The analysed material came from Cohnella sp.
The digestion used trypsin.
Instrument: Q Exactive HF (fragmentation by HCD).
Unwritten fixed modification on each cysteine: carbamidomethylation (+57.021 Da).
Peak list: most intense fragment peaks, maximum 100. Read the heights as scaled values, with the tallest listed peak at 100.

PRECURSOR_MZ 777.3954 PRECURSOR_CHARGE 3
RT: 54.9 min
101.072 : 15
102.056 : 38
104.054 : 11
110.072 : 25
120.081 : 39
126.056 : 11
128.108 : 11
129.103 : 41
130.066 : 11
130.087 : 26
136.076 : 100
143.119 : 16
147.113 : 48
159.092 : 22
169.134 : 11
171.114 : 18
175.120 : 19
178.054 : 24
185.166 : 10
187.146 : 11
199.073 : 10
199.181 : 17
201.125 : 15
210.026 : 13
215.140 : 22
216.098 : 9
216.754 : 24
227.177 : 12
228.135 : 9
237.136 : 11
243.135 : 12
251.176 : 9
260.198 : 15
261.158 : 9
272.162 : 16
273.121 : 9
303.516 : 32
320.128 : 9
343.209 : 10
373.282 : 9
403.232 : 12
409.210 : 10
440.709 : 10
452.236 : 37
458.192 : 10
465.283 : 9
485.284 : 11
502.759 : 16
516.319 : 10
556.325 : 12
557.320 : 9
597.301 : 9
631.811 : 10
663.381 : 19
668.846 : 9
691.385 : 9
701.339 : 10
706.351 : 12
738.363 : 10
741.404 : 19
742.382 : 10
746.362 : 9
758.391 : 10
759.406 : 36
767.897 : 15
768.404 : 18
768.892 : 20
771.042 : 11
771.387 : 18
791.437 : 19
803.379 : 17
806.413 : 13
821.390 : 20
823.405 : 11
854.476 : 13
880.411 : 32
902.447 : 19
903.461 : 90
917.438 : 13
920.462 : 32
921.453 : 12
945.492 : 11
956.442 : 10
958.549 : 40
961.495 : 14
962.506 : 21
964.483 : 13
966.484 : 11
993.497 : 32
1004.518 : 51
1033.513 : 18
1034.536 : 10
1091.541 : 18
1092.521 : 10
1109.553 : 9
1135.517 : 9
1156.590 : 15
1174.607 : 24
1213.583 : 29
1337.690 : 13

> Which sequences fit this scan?
1) VHLNCAQGLYGITPDLTCLGK	98%

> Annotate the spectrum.
147.113	y1
691.385	y6
806.413	y7
903.461	y8
452.236	y8(2+)
1004.518	y9
502.759	y9(2+)
1174.607	y11
1337.690	y12
237.136	b2
880.411	b8
440.709	b8(2+)
993.497	b9
1213.583	b11
129.103	y1-18
130.087	y1-17
771.387	precursor-18(3+)
272.162	GIT internal
101.072	immonium Q
110.072	immonium H
136.076	immonium Y

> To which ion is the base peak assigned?
At m/z 136.076 the ion is immonium Y, which denotes the immonium ion of tyrosine.

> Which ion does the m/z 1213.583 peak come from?
The ion at m/z 1213.583 is b11, corresponding to the first 11 residues (VHLNCAQGLYG), charge 1+.

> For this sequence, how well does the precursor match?
Taking 777.3926 as the calculated m/z, the error equals +3.6 ppm.

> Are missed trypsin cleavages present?
There are none.